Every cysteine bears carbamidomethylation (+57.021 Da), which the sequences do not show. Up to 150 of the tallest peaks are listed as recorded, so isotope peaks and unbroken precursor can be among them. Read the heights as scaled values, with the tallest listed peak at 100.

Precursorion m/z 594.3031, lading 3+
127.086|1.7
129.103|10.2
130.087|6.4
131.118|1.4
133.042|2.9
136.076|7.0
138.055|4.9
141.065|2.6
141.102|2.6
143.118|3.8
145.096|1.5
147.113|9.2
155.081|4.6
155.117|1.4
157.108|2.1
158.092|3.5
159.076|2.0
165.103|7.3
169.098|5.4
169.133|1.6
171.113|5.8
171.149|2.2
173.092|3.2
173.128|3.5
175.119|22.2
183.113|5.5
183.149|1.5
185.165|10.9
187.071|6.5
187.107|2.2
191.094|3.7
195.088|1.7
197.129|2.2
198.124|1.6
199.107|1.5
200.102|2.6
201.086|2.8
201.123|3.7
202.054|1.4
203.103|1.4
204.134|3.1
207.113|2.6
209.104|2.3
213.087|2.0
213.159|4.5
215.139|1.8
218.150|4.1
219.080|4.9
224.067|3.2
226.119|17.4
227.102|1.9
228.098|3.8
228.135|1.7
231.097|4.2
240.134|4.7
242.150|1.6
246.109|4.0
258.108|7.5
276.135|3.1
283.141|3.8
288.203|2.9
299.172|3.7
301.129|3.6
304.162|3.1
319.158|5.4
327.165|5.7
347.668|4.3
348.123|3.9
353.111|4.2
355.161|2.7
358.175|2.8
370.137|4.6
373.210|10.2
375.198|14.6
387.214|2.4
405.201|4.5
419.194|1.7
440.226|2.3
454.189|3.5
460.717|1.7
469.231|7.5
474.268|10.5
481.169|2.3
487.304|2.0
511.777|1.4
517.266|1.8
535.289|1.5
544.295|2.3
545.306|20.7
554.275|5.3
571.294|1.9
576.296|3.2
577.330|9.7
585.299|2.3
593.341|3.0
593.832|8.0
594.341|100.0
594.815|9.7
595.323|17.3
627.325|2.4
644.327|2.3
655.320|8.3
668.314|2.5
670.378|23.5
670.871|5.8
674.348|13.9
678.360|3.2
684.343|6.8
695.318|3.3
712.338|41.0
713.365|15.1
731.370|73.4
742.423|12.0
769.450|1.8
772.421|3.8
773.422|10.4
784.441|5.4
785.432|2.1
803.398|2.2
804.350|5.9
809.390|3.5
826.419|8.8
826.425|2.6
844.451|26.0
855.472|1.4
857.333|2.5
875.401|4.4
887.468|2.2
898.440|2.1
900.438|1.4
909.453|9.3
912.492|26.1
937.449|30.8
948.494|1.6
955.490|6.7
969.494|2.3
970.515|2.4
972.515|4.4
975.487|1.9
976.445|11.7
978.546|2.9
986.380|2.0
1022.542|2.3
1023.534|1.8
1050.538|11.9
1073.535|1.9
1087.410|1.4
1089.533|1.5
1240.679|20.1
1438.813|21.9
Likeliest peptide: RPGENTGPQLGEAVAER [secure]
Modified residues: none; Precursor mass error: +0.6 ppm; Share of listed intensity explained: 44%; Bond coverage: 13 of 16; Protein match: DUF3071 domain-containing protein (SRIMR7_09955, A0ABY3YYT3); Residues: 110-126; Taxon: Streptomyces rimosus; Measured neutral mass: 1779.887 Da; Residues the ladder does not order: R1-E4
Fragment annotation:
m/z 127.086: internal-PG-CO
m/z 141.065: internal-TG-H2O
m/z 143.118: internal-LG-CO
m/z 155.081: internal-PG
m/z 157.108: y1-H2O
m/z 158.092: y1-NH3
m/z 159.076: internal-TG
m/z 171.113: internal-LG
m/z 173.092: internal-EA-CO
m/z 175.119: y1
m/z 187.071: internal-GE
m/z 198.124: internal-PQ-CO
m/z 201.086: internal-EA
m/z 226.119: internal-PQ
m/z 242.150: internal-QL
m/z 258.108: internal-GEA
m/z 283.141: internal-GPQ
m/z 299.172: internal-QLG
m/z 304.162: y2
m/z 319.158: b6-H2O 2+
m/z 347.668: b7-H2O 2+
m/z 358.175: y3-NH3
m/z 375.198: y3
m/z 405.201: b8 2+
m/z 440.226: b4
m/z 460.717: b9-NH3 2+
m/z 469.231: b9 2+
m/z 474.268: y4
m/z 535.289: y10 2+
m/z 545.306: y5
m/z 554.275: b5
m/z 627.325: a6
m/z 655.320: b6
m/z 674.348: y6
m/z 684.343: a7
m/z 695.318: b7-NH3
m/z 712.338: b7
m/z 713.365: y7-H2O
m/z 731.370: y7
m/z 809.390: b8
m/z 844.451: y8
m/z 909.453: a9
m/z 937.449: b9
m/z 955.490: y9-NH3
m/z 972.515: y9
m/z 1022.542: a10
m/z 1050.538: b10
m/z 1089.533: b11-H2O

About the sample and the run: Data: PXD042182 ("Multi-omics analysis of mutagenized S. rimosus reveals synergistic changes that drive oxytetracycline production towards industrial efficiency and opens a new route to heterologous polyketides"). The sample was taken from Streptomyces rimosus subsp. rimosus. Experimental condition: material: cells. The peptides result from digestion with trypsin. The spectra were recorded on Q Exactive HF. Peaks come from MaxQuant's processed lists, in which most multiply charged fragments are given as 1+.